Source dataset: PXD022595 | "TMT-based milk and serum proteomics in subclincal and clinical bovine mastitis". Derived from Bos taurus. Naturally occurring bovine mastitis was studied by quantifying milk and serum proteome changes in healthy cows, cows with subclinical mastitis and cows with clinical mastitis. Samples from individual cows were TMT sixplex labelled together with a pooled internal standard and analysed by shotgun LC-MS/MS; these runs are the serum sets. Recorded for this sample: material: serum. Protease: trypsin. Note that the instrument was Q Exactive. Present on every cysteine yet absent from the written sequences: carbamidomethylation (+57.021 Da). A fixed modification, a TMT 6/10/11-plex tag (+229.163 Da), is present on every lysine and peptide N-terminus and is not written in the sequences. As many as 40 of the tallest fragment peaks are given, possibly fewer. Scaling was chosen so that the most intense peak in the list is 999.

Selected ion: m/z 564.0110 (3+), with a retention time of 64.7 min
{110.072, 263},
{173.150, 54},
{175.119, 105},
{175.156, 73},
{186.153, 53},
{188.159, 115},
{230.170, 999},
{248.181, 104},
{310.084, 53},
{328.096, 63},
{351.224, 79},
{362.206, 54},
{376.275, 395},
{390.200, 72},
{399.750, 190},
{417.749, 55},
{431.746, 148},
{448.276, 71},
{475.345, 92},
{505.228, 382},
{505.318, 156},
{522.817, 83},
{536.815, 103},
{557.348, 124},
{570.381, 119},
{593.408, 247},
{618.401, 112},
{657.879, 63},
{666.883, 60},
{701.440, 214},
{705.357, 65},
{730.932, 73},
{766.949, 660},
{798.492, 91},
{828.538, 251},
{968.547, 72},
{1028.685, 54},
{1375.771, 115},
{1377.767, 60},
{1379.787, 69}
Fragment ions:
y1: 376.275
y2: 505.318
y3: 618.401
y5: 828.538
y6^2+: 593.408
b1: 390.200
b2: 505.228
b3^2+: 431.746
b5^2+: 536.815
b7^2+: 657.879
a1: 362.206
cleaved tag: 230.170
ID: CDKPLLEK
Chance of being right: 99%
Next best: n/a
Molecular formula: C67[13C]12H135N14[15N]3O20S; Explained intensity: 48%; Protein match: Albumin (ALB, P02769); Residues: 302-309; Species: Bos taurus; Specificity: one end was not made by the enzyme; Residues the ladder does not order: P4-L5